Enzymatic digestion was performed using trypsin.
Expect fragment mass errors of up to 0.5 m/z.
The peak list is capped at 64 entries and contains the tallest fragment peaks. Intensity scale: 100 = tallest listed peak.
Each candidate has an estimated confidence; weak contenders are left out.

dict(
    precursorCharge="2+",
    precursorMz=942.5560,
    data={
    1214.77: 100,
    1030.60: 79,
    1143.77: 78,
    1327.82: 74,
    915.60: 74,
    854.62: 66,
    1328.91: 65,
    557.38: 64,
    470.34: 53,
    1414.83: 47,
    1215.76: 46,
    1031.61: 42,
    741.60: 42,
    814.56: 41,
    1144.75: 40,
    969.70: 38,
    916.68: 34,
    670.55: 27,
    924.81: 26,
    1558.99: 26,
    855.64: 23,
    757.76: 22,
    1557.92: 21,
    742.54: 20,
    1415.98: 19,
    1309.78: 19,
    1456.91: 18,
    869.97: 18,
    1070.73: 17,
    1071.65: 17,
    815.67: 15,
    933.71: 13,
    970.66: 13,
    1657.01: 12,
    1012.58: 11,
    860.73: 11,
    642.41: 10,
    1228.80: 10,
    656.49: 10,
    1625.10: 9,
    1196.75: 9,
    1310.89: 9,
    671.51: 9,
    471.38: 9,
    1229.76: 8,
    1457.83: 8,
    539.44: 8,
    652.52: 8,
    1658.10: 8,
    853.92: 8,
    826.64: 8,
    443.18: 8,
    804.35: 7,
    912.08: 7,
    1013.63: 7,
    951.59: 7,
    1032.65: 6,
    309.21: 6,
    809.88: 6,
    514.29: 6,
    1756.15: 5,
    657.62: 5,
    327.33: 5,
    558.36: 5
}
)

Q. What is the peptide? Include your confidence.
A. KVVTELALDTGTVSPLLK
Reliability: high

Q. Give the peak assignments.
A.
ion	m/z
b3-H2O	309.21
b3	327.33
y4	470.34
y4 13C	471.38
y5-H2O or b5-H2O	539.44
y5 or b5	557.38
a6	642.41
b6-H2O	652.52
y6	656.49
y6 13C	657.62
b6	670.55
b6 13C	671.51
b7	741.60
b7 13C	742.54
y8	814.56
y8 13C	815.67
a8	826.64
b8	854.62
b8 13C	855.64
y9	915.60
y9 13C	916.68
p-H2O++	933.71
b9-H2O	951.59
b9	969.70
b9 13C	970.66
y10-H2O	1012.58
y10	1030.60
y10 13C	1031.61
b10	1070.73
y11	1143.77
y11 13C	1144.75
y12-H2O	1196.75
y12	1214.77
y12 13C	1215.76
b12	1228.80
b12 13C	1229.76
b13-H2O or y13-H2O	1309.78
y13	1327.82
y13 13C	1328.91
b14	1414.83
b14 13C	1415.98
y14	1456.91
y14 13C	1457.83
y15	1557.92
b16	1625.10
y16	1657.01
y16 13C	1658.10
y17	1756.15